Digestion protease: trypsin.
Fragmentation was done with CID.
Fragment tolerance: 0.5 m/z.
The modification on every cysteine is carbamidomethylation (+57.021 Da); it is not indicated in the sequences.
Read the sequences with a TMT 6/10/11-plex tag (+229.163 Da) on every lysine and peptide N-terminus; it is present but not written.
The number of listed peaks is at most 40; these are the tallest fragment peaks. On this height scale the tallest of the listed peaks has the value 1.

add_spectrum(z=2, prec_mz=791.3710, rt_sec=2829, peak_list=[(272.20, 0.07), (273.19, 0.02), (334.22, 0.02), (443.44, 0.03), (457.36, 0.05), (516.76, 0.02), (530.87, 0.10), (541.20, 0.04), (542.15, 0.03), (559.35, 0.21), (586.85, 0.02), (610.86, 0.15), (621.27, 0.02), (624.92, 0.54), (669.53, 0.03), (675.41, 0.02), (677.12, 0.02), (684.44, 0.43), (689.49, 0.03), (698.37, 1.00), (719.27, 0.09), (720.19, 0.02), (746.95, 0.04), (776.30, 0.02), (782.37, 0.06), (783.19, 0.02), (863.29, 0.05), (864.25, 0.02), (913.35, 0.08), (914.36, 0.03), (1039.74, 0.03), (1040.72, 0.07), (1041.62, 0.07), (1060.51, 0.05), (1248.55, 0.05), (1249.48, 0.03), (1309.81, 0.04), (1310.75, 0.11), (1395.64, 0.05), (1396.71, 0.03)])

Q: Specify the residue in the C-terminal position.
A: Alanine, i.e. A.

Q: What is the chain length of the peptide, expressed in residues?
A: Peptide length = 13 residues.

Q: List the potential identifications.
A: GYGPDGHFGMFPA
P(correct): 99%
Also possible: n/a

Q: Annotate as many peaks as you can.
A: 334.22: y3 | 530.87: b8^2+ | 559.35: b9^2+ | 624.92: b10^2+ | 698.37: b11^2+ | 719.27: b5 | 720.19: b5 isotope | 746.95: b12^2+ | 776.30: b6 | 782.37: prec-H2O^2+ | 863.29: y8 | 864.25: y8 isotope | 913.35: b7 | 914.36: b7 isotope | 1060.51: b8 | 1248.55: b10 | 1249.48: b10 isotope | 1395.64: b11 | 1396.71: b11 isotope

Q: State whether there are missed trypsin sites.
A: Zero.